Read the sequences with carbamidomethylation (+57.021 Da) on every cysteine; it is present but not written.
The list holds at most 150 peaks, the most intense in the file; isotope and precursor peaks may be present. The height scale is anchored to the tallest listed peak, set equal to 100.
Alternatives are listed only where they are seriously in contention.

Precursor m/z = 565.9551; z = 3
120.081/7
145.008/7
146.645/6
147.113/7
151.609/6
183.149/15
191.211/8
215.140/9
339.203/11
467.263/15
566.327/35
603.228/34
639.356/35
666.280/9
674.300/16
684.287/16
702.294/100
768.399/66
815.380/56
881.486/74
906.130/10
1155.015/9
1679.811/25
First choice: KDDDEVILETFMIK (prob. 0.90)
Calculated monoisotopic mass: 1694.8437 Da | Mass error: -0.1 ppm | Share of listed intensity explained: 71% | Bonds covered: 6 of 13 | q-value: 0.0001 | Species: Trichoplusia ni | Order taken from the database: K1-E5, T10-I13
Peak labels: b6 (702.294), y7 (881.486), y6 (768.399), b7 (815.380), y5 (639.356), b5 (603.228), a6 (674.300), b6-18 (684.287), Imm-F (120.081), y1 (147.113)

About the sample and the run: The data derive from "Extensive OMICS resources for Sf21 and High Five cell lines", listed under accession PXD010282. Species in the dataset: Spodoptera frugiperda and Trichoplusia ni. The sample: strain: High Five; material: cells; extract: tryptic peptides, high pH reversed-phase prefractionated; method: MaxQuant Andromeda peak list, HCD FTMS. Protease: trypsin. Fragment peaks have been charge-reduced to 1+ wherever their charge could be determined.